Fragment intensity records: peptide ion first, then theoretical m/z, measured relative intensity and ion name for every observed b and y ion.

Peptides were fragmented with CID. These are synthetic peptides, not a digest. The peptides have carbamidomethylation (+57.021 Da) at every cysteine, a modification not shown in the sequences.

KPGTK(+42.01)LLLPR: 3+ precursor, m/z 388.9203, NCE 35
136.589 1 y2++
175.119 28 y1
193.132 3 y3++
226.155 6 b2
249.674 24 y4++
272.172 76 y2
277.668 31 b5++
306.216 10 y5++
334.211 84 b6++
385.256 18 y3
447.295 28 b8++
470.303 8 y8++
498.340 100 y4
518.829 5 y9++
554.330 25 b5
611.424 24 y5
667.414 27 b6
780.498 8 b7
781.529 1 y6

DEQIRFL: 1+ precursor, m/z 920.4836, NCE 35
373.135 7 b3
435.271 2 y3
486.219 2 b4
548.355 4 y4
642.321 17 b5
676.414 26 y5
789.389 11 b6
805.457 100 y6

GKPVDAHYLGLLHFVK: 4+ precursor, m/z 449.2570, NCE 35
186.124 4 b2
265.658 1 y4++
353.188 1 b7++
393.250 1 y3
409.573 1 y10+++
433.252 16 y11+++
434.719 3 b8++
463.795 1 y8++
467.926 2 b13+++
497.272 4 b5
519.772 2 b10++
530.309 2 y4
536.968 100 y14+++
545.326 3 y9++
576.314 2 b11++
706.888 6 y12++
756.477 2 y6
813.498 2 y7

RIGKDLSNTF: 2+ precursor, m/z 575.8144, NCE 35
166.086 7 y1
267.134 25 y2
270.192 11 b2
327.214 11 b3
342.214 7 b6++
381.177 7 y3
385.730 4 b7++
441.222 7 y8++
442.751 32 b8++
455.309 36 b4
468.209 7 y4
493.275 100 b9++
570.336 36 b5
683.420 39 b6
770.452 29 b7
881.436 4 y8
884.495 43 b8
985.543 21 b9
994.520 4 y9

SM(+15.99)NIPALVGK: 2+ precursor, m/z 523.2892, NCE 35
204.134 14 y2
235.075 16 b2
303.203 8 y3
349.118 12 b3
416.287 3 y4
462.202 48 b4
479.773 5 y9++
487.324 2 y5
584.377 100 y6
630.292 1 b6
697.461 9 y7
743.376 6 b7
811.504 41 y8
842.444 20 b8
899.466 2 b9